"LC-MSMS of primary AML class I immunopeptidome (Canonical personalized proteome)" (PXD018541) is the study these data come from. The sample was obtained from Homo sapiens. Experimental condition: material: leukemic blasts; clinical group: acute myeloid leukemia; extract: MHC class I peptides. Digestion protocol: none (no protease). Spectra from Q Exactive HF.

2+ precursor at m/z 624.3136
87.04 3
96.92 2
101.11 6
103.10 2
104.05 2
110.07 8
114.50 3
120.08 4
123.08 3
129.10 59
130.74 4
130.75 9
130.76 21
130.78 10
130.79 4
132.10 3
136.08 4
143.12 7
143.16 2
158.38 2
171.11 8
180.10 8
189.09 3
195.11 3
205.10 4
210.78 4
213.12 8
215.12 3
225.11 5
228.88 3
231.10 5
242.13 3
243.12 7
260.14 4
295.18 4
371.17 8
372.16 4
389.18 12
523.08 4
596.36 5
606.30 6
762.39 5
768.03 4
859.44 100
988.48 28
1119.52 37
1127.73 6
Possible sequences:
1. KMEPSTAARAW - 99%
Modifications: none | Formula: C54H86N16O16S | Calculated monoisotopic mass: 1246.6128 Da | Matched intensity: 50% | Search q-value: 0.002 | Observed mass: 1246.613 Da | Residues the ladder does not order: S5-A10
Labelled peaks:
- 859.44: y8
- 1119.52: y10
- 988.48: y9
- 389.18: b3
- 371.17: b3-H2O
- 243.12: b2-NH3
- 101.11: a1
- 762.39: y7
- 372.16: b3-NH3
- 205.10: y1
- 260.14: b2
- 189.09: int(ST)
- 242.13: b2-H2O
- 104.05: imm M